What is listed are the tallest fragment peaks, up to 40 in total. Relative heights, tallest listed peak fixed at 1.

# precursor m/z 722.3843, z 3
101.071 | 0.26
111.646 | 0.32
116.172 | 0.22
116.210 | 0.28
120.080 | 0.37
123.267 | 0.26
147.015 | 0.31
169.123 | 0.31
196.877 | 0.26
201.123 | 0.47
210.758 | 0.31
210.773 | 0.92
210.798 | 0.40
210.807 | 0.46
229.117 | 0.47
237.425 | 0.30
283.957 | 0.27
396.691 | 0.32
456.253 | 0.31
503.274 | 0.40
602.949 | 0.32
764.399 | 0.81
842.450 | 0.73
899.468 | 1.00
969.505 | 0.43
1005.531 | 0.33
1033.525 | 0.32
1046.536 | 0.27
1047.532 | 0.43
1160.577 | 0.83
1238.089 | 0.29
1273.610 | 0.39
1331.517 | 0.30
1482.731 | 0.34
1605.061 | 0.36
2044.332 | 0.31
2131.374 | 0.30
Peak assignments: {"101.071": "imm. Q", "120.080": "imm. F", "201.123": "a2", "229.117": "b2", "456.253": "b4", "503.274": "b9^2", "764.399": "b7", "842.450": "y6", "899.468": "y7", "1005.531": "b9", "1033.525": "y17^2", "1046.536": "y8", "1160.577": "y9"}
Peptide call: VEARPPNIQNFGPFYLFR (prob. 90%)
Modified residues: none | Bonds covered: 8 of 17 | Neutral mass: 2164.131 Da

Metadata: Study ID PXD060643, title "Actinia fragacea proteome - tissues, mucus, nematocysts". Organism of origin: Actinia fragacea. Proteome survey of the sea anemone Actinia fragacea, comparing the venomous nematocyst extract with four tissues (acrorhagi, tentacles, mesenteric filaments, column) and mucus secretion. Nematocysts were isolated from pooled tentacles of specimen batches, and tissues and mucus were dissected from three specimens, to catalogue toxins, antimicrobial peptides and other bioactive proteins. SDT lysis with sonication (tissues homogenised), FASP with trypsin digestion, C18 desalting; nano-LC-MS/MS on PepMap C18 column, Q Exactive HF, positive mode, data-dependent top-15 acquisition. Proteolysis: trypsin. Data acquired on Q Exactive HF.